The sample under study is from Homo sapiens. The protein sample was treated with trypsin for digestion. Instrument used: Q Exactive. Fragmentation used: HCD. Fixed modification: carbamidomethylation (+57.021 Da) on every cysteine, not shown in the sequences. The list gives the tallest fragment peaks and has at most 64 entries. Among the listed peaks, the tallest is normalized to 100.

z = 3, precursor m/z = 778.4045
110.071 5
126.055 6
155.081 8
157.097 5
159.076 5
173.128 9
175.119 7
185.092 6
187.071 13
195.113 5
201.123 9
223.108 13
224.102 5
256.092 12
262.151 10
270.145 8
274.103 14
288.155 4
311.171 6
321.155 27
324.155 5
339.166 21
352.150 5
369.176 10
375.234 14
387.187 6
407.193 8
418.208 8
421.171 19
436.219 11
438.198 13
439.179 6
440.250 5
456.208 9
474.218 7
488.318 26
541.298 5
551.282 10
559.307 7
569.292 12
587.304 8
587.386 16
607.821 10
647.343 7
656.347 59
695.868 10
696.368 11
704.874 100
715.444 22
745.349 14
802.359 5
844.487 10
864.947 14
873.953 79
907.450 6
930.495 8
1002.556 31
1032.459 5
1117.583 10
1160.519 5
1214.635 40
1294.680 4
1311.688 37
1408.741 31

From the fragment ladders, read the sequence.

Precursor m/z 778.4045, charge 3+, neutral mass 2332.192 Da.

y series, C-terminal residue first, counted from water plus a proton (19.018):
y1 175.119: +156.101 = R
y2 262.151: +87.032 = S
y3 375.234: +113.083 = L/I
y4 488.318: +113.084 = L/I
y5 587.386: +99.068 = V
y6 715.444: +128.058 = Q
y7 844.487: +129.043 = E
y9 1002.556: +158.069 = a gap that may be A + S, or G + T (this step gives no order)
y10 1117.583: +115.027 = D
y11 1214.635: +97.052 = P
y12 1311.688: +97.053 = P
y13 1408.741: +97.053 = P
Delta (MH+ - last y): 924.46 = an unread stretch

The b ions, taken from the N-terminus, build up from a proton (1.007):
b ion 187.071: +186.064 = a gap that may be W, or A + D, or E + G (this step gives no order)
b ion 274.103: +87.032 = S
b ion 387.187: +113.084 = L/I
b ion 474.218: +87.031 = S
b ion 587.304: +113.086 = L/I

Given the precursor mass, the b ion at 587.304 and the y ion at 1408.741 break bonds that are 338.16 apart: an unread stretch

So far the sequence reads [186.064 Da]SLSL[338.16 Da]PPPD[158.069 Da]EQVLLSR, with masses in place of the unread parts. Read L as L or I.

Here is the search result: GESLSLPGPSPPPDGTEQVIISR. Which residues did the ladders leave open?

- GE: calculated 186.064, observed 186.064
- PGPS: calculated 338.159, observed 338.16
- GT: calculated 158.069, observed 158.069
Its calculated mass is 2332.191 Da, and the precursor gives 2332.192.

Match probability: 99%
Labelled peaks:
  155.081 internal PG
  157.097 internal PS-CO
  159.076 a2
  173.128 internal SL-CO
  175.119 y1
  185.092 internal PS
  187.071 b2
  195.113 internal PP
  201.123 internal SL
  256.092 b3-H2O
  262.151 y2
  270.145 internal SLS-H2O
  274.103 b3
  288.155 internal SLS
  339.166 internal PGPS
  369.176 b4-H2O
  375.234 y3
  387.187 b4
  407.193 internal PPPD
  436.219 internal PGPSP
  456.208 b5-H2O
  474.218 b5
  488.318 y4
  559.307 a6
  569.292 b6-H2O
  587.304 b6
  587.386 y5
  607.821 y11²⁺
  647.343 y12-H2O²⁺
  656.347 y12²⁺
  695.868 y13-H2O²⁺
  696.368 y13-H2O²⁺ iso1
  704.874 y13²⁺
  715.444 y6
  844.487 y7
  864.947 y17-H2O²⁺
  873.953 y17²⁺
  907.450 b10-H2O
  930.495 y18²⁺
  1002.556 y9
  1117.583 y10
  1214.635 y11
  1311.688 y12
  1408.741 y13